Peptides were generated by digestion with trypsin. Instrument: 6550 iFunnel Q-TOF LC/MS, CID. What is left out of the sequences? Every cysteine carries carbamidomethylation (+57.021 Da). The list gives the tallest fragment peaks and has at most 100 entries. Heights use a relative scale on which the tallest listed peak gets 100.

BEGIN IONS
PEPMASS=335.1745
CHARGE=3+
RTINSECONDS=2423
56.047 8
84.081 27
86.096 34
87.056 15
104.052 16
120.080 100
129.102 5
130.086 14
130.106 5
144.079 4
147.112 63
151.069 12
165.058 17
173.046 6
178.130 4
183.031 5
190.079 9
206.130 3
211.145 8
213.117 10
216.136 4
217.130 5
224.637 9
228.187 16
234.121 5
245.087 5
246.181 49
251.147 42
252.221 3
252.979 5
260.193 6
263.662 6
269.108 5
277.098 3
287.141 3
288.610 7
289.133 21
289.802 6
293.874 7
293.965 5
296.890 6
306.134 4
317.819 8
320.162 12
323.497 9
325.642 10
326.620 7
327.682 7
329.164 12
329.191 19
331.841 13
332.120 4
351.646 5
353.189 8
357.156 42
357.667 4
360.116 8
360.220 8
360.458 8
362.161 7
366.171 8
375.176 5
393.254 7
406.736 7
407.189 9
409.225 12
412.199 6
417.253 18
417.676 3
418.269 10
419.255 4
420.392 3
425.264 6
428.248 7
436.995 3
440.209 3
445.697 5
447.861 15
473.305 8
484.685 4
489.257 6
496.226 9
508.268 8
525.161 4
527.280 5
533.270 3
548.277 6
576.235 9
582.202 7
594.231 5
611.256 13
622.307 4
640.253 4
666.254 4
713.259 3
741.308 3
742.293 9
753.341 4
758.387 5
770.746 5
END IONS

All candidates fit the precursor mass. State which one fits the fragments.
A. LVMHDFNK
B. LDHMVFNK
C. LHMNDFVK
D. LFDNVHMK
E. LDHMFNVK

The answer is C, LHMNDFVK.

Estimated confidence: 0.99
Interpreted peaks: 84.081 Imm-K-NH3; 86.096 Imm-L/I; 104.052 Imm-M; 120.080 Imm-F; 129.102 y1-H2O; 130.086 y1-NH3; 147.112 y1; 246.181 y2; 251.147 b2; 306.134 b5++; 329.164 p-H2O+++; 393.254 y3; 496.226 b4; 508.268 y4; 594.231 b5-NH3; 611.256 b5; 622.307 y5; 741.308 b6-NH3; 753.341 y6